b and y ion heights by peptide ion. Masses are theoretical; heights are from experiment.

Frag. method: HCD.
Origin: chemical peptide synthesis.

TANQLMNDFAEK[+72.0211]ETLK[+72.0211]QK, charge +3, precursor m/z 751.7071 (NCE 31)
147.113	100	y1
173.092	31	b2
275.171	36	y2
287.135	29	b3
345.213	5	y5++
415.194	38	b4
475.287	72	y3
509.793	10	y7++
528.278	47	b5
574.314	4	y8++
588.372	41	y4
609.832	16	y9++
659.318	31	b6
689.419	55	y5
718.330	1	b12++
740.880	1	y11++
773.361	2	b7
818.462	95	y6
833.375	14	b14++
863.422	2	y13++
888.388	34	b8
889.917	6	b15++
919.964	1	y14++
983.993	2	y15++
1018.578	35	y7
1035.456	12	b9
1106.494	12	b10
1147.620	25	y8
1218.658	48	y9
1235.536	5	b11
1365.726	4	y10
1594.796	1	y12

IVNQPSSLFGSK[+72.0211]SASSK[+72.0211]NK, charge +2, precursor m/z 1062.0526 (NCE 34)
147.113	22	y1
213.160	93	b2
327.203	70	b3
455.261	18	b4
548.304	33	y4
635.336	43	y5
706.373	42	y6
786.399	18	y14++
793.405	80	y7
834.926	18	y15++
1080.553	21	y9
1137.575	100	y10
1284.643	82	y11
1397.727	18	y12
1484.759	21	y13
1668.844	85	y15

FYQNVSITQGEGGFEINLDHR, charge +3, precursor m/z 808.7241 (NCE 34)
175.119	37	y1
311.139	16	b2
312.178	100	y2
427.205	13	y3
439.198	12	b3
540.289	7	y4
553.241	10	b4
579.289	6	y10++
652.309	10	b5
654.332	30	y5
739.341	3	b6
767.416	20	y6
786.874	16	y14++
886.932	5	y16++
896.458	23	y7
1043.527	19	y8
1100.548	15	y9
1157.570	42	y10
1286.612	8	y11
1343.634	45	y12
1471.692	8	y13
1572.740	13	y14

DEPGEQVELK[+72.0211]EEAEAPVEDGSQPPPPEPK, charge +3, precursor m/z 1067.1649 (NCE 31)
147.113	13	y1
187.108	3	y3++
244.166	15	y2
245.077	12	b2
332.687	7	y6++
342.130	1	b3
373.208	1	y3
381.213	6	y7++
445.243	1	y8++
470.261	2	y4
528.194	8	b5
567.314	18	y5
639.304	3	y12++
656.252	3	b6
664.366	14	y6
737.365	16	y14++
755.321	14	b7
761.419	100	y7
763.846	6	b13++
772.883	4	y15++
828.368	6	b14++
884.363	7	b8
889.478	5	y8
961.947	2	b17++
976.510	7	y9
997.447	7	b9
1026.468	9	b18++
1033.531	7	y10
1148.558	3	y11
1158.566	39	y21++
1197.563	10	b10
1268.564	1	b23++
1272.621	1	y23++
1277.601	2	y12
1376.669	3	y13
1473.722	15	y14
1526.686	7	b13
1544.759	1	y15
1673.802	1	y16
1726.765	2	b15

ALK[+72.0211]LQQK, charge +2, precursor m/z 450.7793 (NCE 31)
147.113	41	y1
185.128	40	b2
275.171	13	y2
358.719	19	y5++
385.245	48	b3
403.230	15	y3
415.261	23	y6++
498.329	4	b4
516.314	63	y4
626.387	1	b5
716.430	100	y5
754.446	1	b6
829.514	10	y6

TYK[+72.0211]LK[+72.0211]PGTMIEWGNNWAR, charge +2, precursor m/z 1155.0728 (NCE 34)
175.119	9	y1
246.156	2	y2
265.118	3	b2
432.235	3	y3
465.234	45	b3
546.278	2	y4
578.318	4	b4
660.321	2	y5
717.343	7	y6
903.422	14	y7
1032.465	7	y8
1145.549	6	y9
1276.589	6	y10
1377.637	2	y11
1434.658	7	y12
1531.711	100	y13
1731.827	10	y14
1844.911	6	y15

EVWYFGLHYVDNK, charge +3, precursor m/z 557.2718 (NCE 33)
147.113	24	y1
229.118	17	b2
261.156	100	y2
376.183	20	y3
388.190	25	y6++
415.198	3	b3
444.732	4	y7++
473.243	28	y8++
475.251	20	y4
546.777	55	y9++
628.309	42	y10++
638.314	46	y5
721.349	8	y11++
775.373	41	y6
782.351	4	b6
888.457	6	y7
945.479	44	y8
1092.547	41	y9
1255.611	11	y10
1540.758	1	y12

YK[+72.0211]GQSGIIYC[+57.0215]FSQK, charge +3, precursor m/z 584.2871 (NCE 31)
147.113	83	y1
211.108	4	b3++
255.140	100	y4++
275.137	8	b4++
275.171	17	y2
318.653	5	b5++
362.203	44	y3
364.187	37	b2
403.706	18	b7++
421.208	7	b3
460.248	3	b8++
473.229	4	y7++
509.272	29	y4
549.267	22	b4
601.797	3	y10++
636.299	22	b5
665.827	5	y11++
693.320	74	b6
738.845	5	b12++
806.404	45	b7
832.366	3	y6
919.488	25	b8
945.450	5	y7
1115.555	6	y9

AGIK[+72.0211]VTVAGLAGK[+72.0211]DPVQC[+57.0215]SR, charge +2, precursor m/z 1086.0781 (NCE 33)
129.066	2	b2
175.119	25	y1
242.150	26	b3
262.151	13	y2
442.266	100	b4
541.334	39	b5
642.382	13	b6
741.451	12	b7
869.509	7	b9
1118.526	11	y9
1359.669	19	y12